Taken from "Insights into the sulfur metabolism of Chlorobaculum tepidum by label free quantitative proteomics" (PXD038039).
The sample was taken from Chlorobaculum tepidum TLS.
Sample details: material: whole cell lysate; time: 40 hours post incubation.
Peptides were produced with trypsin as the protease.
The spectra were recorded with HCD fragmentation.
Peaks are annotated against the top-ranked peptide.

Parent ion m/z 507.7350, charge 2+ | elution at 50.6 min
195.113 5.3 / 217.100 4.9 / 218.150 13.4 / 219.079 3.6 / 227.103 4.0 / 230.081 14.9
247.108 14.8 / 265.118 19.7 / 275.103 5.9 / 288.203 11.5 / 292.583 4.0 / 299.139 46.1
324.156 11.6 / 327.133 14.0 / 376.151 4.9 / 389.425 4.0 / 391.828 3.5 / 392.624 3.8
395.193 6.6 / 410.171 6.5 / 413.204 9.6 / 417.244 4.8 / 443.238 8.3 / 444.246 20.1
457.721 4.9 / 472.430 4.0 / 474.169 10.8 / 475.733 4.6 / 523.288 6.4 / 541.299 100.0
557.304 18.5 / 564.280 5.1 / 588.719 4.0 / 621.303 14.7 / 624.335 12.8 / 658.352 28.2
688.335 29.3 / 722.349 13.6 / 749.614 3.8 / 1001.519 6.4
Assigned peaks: 195.11 [int(PP)] | 218.15 [y_2] | 227.10 [int(PE)] | 299.14 [a_2] | 324.16 [int(PPE)] | 327.13 [b_2] | 395.19 [int(PPEA)] | 410.17 [b_3-CH4SO] | 444.25 [y_4] | 474.17 [b_3] | 475.73 [prec-CH4SO 2+] | 523.29 [y_5-H2O] | 541.30 [y_5] | 624.34 [y_6-CH4SO] | 688.34 [y_6]
Candidate: YYM(ox)PPEAK
Confidence: 99%
Alternative assignments: none in contention
Mass error: +2.6 ppm | Matched intensity: 57% | Bond coverage: 4 of 7 | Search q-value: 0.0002 | Protein match: Oxaloacetate decarboxylase, alpha subunit (oadA, Q8KE56) | Residues: 289-296 | Species: Chlorobaculum tepidum | Measured neutral mass: 1013.455 Da